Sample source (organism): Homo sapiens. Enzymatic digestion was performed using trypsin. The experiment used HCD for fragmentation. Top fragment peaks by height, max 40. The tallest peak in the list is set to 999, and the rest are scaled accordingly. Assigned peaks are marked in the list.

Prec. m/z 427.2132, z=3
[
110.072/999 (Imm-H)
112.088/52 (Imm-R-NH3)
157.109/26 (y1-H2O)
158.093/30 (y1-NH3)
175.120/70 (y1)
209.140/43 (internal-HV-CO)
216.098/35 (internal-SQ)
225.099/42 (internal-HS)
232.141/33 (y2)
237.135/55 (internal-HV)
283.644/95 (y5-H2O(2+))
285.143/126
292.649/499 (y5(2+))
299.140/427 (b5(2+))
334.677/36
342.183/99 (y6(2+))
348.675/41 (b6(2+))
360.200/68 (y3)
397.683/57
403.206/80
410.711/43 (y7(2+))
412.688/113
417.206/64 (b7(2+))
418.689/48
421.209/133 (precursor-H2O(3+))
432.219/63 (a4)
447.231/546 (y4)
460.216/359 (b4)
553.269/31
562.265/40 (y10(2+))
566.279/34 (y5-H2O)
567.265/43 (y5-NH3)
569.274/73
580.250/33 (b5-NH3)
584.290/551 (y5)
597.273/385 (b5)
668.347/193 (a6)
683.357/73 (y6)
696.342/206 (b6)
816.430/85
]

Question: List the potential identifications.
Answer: {"RSSEHVHSQGR": 0.99}

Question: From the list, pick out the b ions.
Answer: b4, b5, b6 and b7.